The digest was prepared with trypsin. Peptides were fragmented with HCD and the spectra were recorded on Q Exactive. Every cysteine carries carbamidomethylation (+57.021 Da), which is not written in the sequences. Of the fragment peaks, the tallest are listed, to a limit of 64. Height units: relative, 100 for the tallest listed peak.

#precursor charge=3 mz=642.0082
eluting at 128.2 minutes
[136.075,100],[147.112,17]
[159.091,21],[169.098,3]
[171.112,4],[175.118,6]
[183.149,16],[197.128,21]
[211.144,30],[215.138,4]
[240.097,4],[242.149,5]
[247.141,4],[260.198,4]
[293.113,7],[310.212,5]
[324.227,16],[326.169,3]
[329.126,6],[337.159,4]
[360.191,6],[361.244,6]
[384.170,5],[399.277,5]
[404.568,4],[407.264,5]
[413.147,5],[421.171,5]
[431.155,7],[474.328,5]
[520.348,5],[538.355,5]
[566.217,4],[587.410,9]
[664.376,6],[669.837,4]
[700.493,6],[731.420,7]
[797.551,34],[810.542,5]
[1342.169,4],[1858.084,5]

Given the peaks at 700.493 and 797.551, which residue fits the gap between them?
Measured gap 97.058 versus residue mass 97.053: a match to proline (P).

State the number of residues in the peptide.
Residue count: 15.

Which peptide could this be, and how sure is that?
#1 EDWYEQLYPLILTLK - 99%

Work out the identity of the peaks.
147.11 (y1), 260.20 (y2), 361.24 (y3), 474.33 (y4), 587.41 (y5), 700.49 (y6), 797.55 (y7), 399.28 (y7^2), 431.16 (b3), 413.15 (b3-18), 183.15 (int PL-28), 197.13 (int LT-18), 211.14 (int PL), 215.14 (int LT), 242.15 (int QL), 293.11 (int YE), 324.23 (int PLI), 421.17 (int YEQ), 538.36 (int PLILT), 136.08 (immonium Y), 159.09 (immonium W)

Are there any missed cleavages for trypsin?
No missed cleavages.